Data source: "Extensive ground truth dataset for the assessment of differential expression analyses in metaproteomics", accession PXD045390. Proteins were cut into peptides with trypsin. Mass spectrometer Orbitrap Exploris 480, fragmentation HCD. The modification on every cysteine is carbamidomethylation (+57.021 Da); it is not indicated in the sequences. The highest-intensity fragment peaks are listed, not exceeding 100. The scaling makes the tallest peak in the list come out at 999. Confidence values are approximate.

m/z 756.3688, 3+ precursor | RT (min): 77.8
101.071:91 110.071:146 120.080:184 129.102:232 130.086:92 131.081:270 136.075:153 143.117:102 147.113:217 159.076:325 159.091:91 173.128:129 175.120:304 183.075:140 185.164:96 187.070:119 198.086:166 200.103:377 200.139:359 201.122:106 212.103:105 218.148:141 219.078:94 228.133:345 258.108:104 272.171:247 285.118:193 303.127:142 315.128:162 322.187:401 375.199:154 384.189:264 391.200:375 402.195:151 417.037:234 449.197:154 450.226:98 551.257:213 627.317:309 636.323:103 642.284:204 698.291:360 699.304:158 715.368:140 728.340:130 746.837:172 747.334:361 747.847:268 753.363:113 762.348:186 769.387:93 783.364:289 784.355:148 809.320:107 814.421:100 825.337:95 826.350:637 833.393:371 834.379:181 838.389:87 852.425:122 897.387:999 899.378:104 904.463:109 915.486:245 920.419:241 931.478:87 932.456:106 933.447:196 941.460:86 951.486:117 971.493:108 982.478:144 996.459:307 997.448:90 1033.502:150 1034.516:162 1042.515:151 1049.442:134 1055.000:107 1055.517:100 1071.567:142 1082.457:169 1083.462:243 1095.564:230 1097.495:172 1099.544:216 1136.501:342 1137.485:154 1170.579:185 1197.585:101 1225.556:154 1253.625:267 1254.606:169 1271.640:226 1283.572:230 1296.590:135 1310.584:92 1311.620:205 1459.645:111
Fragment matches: imm(Q) 101.071, imm(H) 110.071, imm(F) 120.080, a2 131.081, imm(Y) 136.075, b2 159.076, int(TV-CO) 173.128, y1 175.120, b3-H2O 198.086, int(AQ) 200.103, int(TV) 201.122, b4-H2O 285.118, b4 303.127, y2 322.187, b5-H2O 384.189, b5 402.195, y7++ 449.197, y4 551.257, b14-H2O++ 627.317, b14++ 636.323, y5 698.291, y6-CH4SO 762.348, y6-NH3 809.320, y6 826.350, y15++ 834.379, y7 897.387, y8-CH4SO 932.456, y17++ 933.447, b10 971.493, y8 996.459, y9-CH4SO 1033.502, b11 1042.515, y20++ 1055.000, y9 1097.495, b12 1099.544, b13 1170.579, y11 1225.556, b14-H2O 1253.625, b14 1271.640, y12 1296.590, y13 1459.645
First choice: ASGSVVVAHYAGATVAQM(+15.99)NDFR
Confidence: almost certain, 99%
Formula: C97H151N29O32S; Precursor mass error: +2.0 ppm; Intensity explained: 48%; Residues the ladder does not order: A1-S2, G3-S4, A8-H9, N19-D20